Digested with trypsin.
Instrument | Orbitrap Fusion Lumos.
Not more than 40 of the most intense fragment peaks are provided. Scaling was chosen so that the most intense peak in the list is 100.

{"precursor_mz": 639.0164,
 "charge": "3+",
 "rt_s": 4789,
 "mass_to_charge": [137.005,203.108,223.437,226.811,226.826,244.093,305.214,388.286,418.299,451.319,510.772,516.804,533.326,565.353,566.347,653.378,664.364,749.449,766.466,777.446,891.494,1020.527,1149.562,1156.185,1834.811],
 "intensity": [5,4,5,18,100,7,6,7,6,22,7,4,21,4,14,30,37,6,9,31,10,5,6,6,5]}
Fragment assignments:
451.319	y1 +K[+304.2071]
566.347	y2 +D
653.378	y3 +S
766.466	y4 +L
418.299	b1 +[+304.2071]-L
533.326	b2 +D
664.364	b3 +M
777.446	b4 +L
891.494	b5 +N
1020.527	b6 +E
749.449	a4
244.093	internal NE
305.214	tag ion
Peptide call: [+304.2071]-LDMLNEELSDK[+304.2071] (prob. 99%)
Modified residues: a TMTpro tag on the N-terminus and a TMTpro tag on K11
Molecular formula: C70[13C]14H141N15[15N]4O28S
Monoisotopic mass: 1914.0265 Da
Bond coverage: 10 of 10
Observed mass: 1914.027 Da
Order not shown by the fragments: none